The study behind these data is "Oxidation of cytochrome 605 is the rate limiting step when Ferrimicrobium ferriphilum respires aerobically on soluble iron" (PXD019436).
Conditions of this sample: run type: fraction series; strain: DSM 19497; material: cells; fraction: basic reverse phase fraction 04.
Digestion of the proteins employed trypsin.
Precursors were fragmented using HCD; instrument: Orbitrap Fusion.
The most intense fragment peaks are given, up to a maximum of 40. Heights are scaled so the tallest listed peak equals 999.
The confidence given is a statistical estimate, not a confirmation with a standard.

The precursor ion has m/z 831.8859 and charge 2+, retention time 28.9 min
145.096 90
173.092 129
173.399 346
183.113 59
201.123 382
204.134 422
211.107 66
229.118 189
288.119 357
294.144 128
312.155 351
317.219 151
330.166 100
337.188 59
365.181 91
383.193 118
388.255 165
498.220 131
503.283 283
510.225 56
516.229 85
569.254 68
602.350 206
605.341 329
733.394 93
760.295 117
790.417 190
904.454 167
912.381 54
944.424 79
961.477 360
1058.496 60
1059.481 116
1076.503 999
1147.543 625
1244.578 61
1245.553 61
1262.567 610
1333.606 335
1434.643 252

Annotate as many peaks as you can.
y2 +GK = 204.134, y3 +I = 317.219, y4 +A = 388.255, y5 +D = 503.283, y6 +V = 602.350, y7 +M = 733.394, y8 +G = 790.417, y9 +N = 904.454, y10 +G = 961.477, y11 +N(+0.98) = 1076.503, y12 +A = 1147.543, y13 +D = 1262.567, y14 +A = 1333.606, y15 +T = 1434.643, b2 +EV = 229.118, b3 +T = 330.166, b5 +AD = 516.229, y11-H2O = 1058.496, y11-NH3 = 1059.481, b2-H2O = 211.107, b3-H2O = 312.155, b4-H2O = 383.193, b5-H2O = 498.220, b6-H2O = 569.254, a2 = 201.123, internal TA-CO = 145.096, internal TA = 173.092, internal TAD = 288.119

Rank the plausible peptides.
EVTADAN(+0.98)GNGMVDAIGK (confidence 99%)

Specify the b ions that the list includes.
b2, b3 and b5.